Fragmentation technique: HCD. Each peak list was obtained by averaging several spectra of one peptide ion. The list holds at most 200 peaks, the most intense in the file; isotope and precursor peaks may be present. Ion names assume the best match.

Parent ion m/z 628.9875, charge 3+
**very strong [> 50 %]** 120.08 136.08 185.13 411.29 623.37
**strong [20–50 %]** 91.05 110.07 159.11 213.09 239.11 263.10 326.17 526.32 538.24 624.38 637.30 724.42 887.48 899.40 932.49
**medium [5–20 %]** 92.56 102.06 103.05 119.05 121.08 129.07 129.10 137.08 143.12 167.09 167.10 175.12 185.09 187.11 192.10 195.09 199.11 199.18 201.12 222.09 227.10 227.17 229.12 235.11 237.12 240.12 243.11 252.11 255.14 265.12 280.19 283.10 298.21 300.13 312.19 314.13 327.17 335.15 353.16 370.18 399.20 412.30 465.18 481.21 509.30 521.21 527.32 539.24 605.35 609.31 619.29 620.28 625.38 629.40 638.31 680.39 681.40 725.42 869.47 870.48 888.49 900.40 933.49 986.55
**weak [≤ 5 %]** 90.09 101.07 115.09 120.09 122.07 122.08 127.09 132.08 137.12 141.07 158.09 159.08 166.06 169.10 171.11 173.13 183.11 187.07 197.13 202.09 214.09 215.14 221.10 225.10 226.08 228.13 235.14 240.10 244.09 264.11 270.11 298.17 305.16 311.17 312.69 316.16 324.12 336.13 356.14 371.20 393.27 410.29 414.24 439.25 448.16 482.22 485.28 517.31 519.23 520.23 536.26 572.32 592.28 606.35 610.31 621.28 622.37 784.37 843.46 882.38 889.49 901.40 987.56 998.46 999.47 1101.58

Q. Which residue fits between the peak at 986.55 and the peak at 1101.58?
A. The residue mass of aspartate (D) is 115.03, which matches the gap of 115.03.

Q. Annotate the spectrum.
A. immonium Q 101.07 | immonium H 110.07 | immonium F 120.08 | immonium F M+1 121.08 | immonium Y 136.08 | immonium Y M+1 137.08 | int(TP-CO) 171.11 | int(PD-CO) 185.09 | y1 185.13 | int(TP) 199.11 | int(IL-CO) 199.18 | int(DI-CO) 201.12 | int(PD) 213.09 | int(PD) M+1 214.09 | b2-H2O 221.10 | int(IL) 227.17 | int(DI) 229.12 | int(FD-CO) 235.11 | int(YT-CO) 237.12 | b2 239.11 | b2 M+1 240.12 | int(NQ) 243.11 | int(HN) 252.11 | int(FD) 263.10 | int(FD) M+1 264.11 | int(YT) 265.12 | y2 298.21 | int(NQG) 300.13 | y5^2+ 312.19 | y5^2+ M+1 312.69 | int(TPD) 314.13 | int(PDI) 326.17 | int(PDI) M+1 327.17 | b3-H2O 335.15 | b3-NH3 336.13 | b3 353.16 | int(NQGV) 399.20 | y3 411.29 | y3 M+1 412.30 | int(PDIL) 439.25 | b4 481.21 | b4 M+1 482.22 | y4-NH3 509.30 | b5-H2O 520.23 | b5-NH3 521.21 | y4 526.32 | y4 M+1 527.32 | b5 538.24 | b5 M+1 539.24 | a6 609.31 | a6 M+1 610.31 | b6-H2O 619.29 | b6-NH3 620.28 | b6-NH3 M+1 621.28 | y5 623.37 | y5 M+1 624.38 | y5 M+2 625.38 | b6 637.30 | b6 M+1 638.31 | y6 724.42 | y6 M+1 725.42 | b7 784.37 | y7-H2O 869.47 | y7-H2O M+1 870.48 | b8-NH3 882.38 | y7 887.48 | y7 M+1 888.49 | y7 M+2 889.49 | b8 899.40 | b8 M+1 900.40 | b8 M+2 901.40 | y8 986.55 | y8 M+1 987.56 | b9 998.46 | b9 M+1 999.47 | y9 1101.58

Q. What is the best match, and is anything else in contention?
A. THNQGVFDVYTPDILR[Label:13C(6)15N(4)]
Estimated confidence: almost certain, 99%